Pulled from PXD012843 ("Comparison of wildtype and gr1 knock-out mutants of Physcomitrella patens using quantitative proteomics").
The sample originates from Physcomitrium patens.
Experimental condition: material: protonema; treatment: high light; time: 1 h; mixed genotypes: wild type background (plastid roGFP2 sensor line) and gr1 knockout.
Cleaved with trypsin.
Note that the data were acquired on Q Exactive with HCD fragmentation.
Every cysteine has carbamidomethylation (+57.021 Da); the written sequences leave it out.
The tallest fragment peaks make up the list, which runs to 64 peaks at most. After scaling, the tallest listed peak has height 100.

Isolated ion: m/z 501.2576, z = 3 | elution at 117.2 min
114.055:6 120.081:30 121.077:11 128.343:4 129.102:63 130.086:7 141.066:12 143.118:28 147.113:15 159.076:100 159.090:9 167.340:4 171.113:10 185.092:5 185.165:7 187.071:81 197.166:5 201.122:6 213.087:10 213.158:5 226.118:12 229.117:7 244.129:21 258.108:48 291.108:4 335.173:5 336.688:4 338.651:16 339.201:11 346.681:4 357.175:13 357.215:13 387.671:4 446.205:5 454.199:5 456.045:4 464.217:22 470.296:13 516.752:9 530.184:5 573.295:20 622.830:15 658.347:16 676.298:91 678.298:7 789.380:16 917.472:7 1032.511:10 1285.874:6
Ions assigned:
- y1-H2O, 129.102
- y1-NH3, 130.086
- int AV-CO, 143.118
- y1, 147.113
- a2, 159.076
- int AV, 171.113
- int PD-CO, 185.092
- int VL-CO, 185.165
- b2, 187.071
- int LD-CO, 201.122
- int PD, 213.087
- int VL, 213.158
- int LD, 229.117
- int DK, 244.129
- b3, 258.108
- y3, 335.173
- y6++, 338.651
- b4, 357.175
- int LDK, 357.215
- y4-H2O, 446.205
- y4, 464.217
- int LDKI, 470.296
- y9++, 516.752
- y10++, 573.295
- y11++, 622.830
- y12++, 658.347
- y6, 676.298
- y7, 789.380
- y8, 917.472
- y9, 1032.511
Likeliest peptide: DAAVLDKIPDEGMK
Estimated confidence: 99%
Modified residues: none; Molecular formula: C64H108N16O23S; Calculated monoisotopic mass: 1500.7494 Da; Precursor error: +1.0 ppm; Backbone bonds with an ion: 10 of 13; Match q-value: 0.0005; From protein: Uncharacterized protein (LOC112292110, A9SNX1); Location: 295-308; Observed mass: 1500.751 Da